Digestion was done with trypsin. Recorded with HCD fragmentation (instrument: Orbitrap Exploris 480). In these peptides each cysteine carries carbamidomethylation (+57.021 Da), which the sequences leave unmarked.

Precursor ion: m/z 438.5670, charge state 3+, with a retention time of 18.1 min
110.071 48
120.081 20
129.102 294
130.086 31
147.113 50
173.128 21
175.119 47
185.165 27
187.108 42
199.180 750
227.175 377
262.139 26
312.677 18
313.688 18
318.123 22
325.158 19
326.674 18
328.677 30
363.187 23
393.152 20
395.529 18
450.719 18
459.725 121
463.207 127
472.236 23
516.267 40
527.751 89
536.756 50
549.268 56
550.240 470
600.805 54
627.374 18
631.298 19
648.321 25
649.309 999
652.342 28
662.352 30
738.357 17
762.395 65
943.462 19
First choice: LKESGHIWTDK, probability 90%
Molecular formula: C59H92N16O18; Mass error: +1.2 ppm; Matched intensity: 20%; Cleavages seen: 8 of 10; Precursor neutral mass: 1312.679 Da; Stretches of unproven order: S4-H6
Marked peaks:
110.071 48 imm(H)
120.081 20 none
129.102 294 y1-H2O
130.086 31 y1-NH3
147.113 50 y1
173.128 21 none
175.119 47 none
185.165 27 none
187.108 42 none
199.180 750 none
227.175 377 none
262.139 26 y2
312.677 18 none
313.688 18 none
318.123 22 none
325.158 19 none
326.674 18 b6++
328.677 30 none
363.187 23 y3
393.152 20 none
395.529 18 none
450.719 18 none
459.725 121 none
463.207 127 none
472.236 23 y8++
516.267 40 none
527.751 89 y9-H2O++
536.756 50 y9++
549.268 56 y4
550.240 470 none
600.805 54 y10++
627.374 18 none
631.298 19 none
648.321 25 none
649.309 999 none
652.342 28 b6
662.352 30 y5
738.357 17 none
762.395 65 none
943.462 19 y8